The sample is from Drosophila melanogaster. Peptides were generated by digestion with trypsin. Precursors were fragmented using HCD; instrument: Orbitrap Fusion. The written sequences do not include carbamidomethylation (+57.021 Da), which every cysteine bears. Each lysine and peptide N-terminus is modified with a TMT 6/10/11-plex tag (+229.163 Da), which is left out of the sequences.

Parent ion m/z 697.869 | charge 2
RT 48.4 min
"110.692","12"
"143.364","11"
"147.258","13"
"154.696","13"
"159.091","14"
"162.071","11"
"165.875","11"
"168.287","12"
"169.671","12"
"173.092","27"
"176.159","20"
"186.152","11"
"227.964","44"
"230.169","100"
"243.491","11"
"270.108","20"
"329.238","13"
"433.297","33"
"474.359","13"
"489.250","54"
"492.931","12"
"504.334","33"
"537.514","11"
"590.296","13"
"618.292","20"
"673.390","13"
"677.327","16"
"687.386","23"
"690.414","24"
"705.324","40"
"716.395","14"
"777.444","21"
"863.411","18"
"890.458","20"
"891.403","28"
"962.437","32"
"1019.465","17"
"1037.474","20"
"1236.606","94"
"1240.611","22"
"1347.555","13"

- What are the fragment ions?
  433.297,y2 +GK
504.334,y3 +A
690.414,y4 +W
777.444,y5 +S
489.250,b3 +GSD
618.292,b4 +E
705.324,b5 +S
891.403,b6 +W
962.437,b7 +A
1019.465,b8 +G
673.390,y4-17
590.296,a4
677.327,a5
863.411,a6
159.091,imm W
230.169,tag ion

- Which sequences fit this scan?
  GSDESWAGK (0.99)

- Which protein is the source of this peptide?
  Dilute class unconventional myosin, isoform C (didum, A1Z6Z8), residues 528 to 536 (not unique: other genes encoding it, 1).

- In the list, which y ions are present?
  y2, y3, y4 and y5.

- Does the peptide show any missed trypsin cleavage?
  No.

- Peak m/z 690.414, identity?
  What appears at m/z 690.414 is y4, namely the last 4 residues (WAGK), charge 1+.